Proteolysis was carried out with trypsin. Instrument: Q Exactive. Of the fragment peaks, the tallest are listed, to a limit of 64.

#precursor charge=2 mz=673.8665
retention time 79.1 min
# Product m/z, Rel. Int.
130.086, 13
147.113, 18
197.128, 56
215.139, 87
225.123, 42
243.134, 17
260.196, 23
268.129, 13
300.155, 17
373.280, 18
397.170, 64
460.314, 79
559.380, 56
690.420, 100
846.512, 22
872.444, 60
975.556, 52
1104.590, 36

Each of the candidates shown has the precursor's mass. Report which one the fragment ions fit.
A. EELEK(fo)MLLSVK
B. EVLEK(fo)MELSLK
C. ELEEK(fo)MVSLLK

Choice C (ELEEK(fo)MVSLLK).

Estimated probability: 90%
Labelled peaks:
147.113,y1
260.196,y2
373.280,y3
460.314,y4
559.380,y5
690.420,y6
846.512,y7
975.556,y8
1104.590,y9
243.134,b2
130.086,y1-NH3
225.123,b2-H2O
215.139,a2